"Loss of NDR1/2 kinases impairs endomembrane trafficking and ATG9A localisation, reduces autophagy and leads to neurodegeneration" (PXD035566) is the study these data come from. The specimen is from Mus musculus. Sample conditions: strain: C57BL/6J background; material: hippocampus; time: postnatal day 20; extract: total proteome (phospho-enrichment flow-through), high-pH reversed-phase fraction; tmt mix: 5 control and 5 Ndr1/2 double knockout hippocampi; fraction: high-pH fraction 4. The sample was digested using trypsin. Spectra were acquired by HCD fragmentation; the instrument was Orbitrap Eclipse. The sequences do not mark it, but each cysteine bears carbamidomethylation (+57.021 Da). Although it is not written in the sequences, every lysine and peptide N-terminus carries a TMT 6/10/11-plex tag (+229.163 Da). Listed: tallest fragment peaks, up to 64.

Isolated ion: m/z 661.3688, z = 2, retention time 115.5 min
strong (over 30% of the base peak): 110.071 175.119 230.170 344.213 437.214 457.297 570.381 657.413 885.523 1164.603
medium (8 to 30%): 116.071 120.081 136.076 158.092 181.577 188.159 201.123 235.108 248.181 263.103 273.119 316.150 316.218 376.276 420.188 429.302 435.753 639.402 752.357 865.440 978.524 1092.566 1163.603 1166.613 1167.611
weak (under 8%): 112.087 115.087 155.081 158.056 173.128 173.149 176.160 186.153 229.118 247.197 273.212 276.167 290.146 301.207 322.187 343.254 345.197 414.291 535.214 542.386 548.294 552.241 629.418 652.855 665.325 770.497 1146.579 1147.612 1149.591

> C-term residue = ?
It is arginine (R).

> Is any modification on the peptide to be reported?
No modification to report.

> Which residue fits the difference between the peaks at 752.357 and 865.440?
The two peaks differ by 113.083; this matches leucine or isoleucine (L/I), residue mass 113.084.

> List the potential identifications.
NLLSLDFDR 99%

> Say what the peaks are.
Imm-R-NH3 112.087
Imm-F 120.081
y1-NH3 158.092
LS-CO internal 173.128
y1 175.119
LS internal 201.123
LD internal 229.118
intact tag 230.170
DF-CO internal 235.108
DF internal 263.103
y2-NH3 273.119
y2 290.146
SLD internal 316.150
a1 316.218
b1 344.213
y3-NH3 420.188
a2 429.302
y3 437.214
b2 457.297
y4-NH3 535.214
a3 542.386
y4 552.241
b3 570.381
a4 629.418
b4-H2O 639.402
parent-NH3^2 652.855
b4 657.413
y5 665.325
y6 752.357
b5 770.497
y7 865.440
b6 885.523
y8 978.524
b8 1147.612

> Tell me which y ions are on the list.
y1, y2, y3, y4, y5, y6, y7 and y8.